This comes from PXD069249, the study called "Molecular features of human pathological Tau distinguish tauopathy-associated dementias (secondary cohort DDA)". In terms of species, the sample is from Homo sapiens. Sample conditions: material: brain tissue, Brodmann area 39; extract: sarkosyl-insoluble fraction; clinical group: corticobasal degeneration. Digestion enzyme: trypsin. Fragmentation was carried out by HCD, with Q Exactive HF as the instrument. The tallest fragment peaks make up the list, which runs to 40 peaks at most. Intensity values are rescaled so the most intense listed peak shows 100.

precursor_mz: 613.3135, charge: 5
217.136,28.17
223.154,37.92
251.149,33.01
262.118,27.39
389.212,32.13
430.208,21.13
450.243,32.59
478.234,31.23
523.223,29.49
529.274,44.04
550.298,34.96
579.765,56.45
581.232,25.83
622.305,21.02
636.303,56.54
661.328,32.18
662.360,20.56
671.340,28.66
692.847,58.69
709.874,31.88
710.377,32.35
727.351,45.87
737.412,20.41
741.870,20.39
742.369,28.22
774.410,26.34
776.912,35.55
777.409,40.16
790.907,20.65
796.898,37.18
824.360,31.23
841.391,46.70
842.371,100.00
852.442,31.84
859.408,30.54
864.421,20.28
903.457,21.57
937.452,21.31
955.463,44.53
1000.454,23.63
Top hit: HIAQLAGNSDLILPVPAFNVINGGSHAGNK with a calcium ion in place of two protons (+37.947 Da); the site is not settled - tentative
Measured neutral mass: 3061.531 Da
Marked peaks: a2 (223.154), b2 (251.149), y4 (389.212), int PAFN (430.208), b4 (450.243), b10++ (523.223), int PAFNV (529.274), b11++ (579.765), b12++ (636.303), b13++ (692.847), y8 (727.351), y15++ (741.870), y15++ 13C (742.369), b15++ (790.907), y9-NH3 (824.360), y9 (841.391), y10-NH3 (937.452)